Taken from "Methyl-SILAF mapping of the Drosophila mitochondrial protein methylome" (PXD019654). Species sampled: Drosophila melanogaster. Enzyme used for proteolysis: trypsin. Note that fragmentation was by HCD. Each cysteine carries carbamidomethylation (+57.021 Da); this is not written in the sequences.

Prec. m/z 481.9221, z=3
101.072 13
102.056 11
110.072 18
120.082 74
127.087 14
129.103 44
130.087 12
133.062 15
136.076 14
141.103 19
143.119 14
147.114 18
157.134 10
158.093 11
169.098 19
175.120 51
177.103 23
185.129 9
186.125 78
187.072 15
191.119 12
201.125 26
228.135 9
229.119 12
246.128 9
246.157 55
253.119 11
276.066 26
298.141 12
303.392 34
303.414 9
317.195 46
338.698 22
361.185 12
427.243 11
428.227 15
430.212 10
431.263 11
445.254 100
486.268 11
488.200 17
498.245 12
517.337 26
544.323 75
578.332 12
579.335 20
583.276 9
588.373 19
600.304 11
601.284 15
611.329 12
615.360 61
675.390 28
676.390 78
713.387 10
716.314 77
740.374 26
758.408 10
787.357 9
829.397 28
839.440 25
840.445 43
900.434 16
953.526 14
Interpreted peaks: 175.120 -> y1+; 246.157 -> y2+; 317.195 -> y3+; 445.254 -> y4+; 544.323 -> y5+; 615.360 -> y6+; 488.200 -> b4+; 601.284 -> b5+; 716.314 -> b6+; 829.397 -> b7+; 900.434 -> b8+; 158.093 -> y1-NH3+; 427.243 -> y4-H2O+; 428.227 -> y4-NH3+; 583.276 -> b5-H2O+; 101.072 -> Imm-Q; 102.056 -> Imm-E
Candidates:
1. DKEDIDIAVQAAR	confident, 99%
Elemental formula: C60H102N18O23
Theoretical neutral mass: 1442.7365 Da
Error: +5.5 ppm
Peptide ends: one end was not made by the enzyme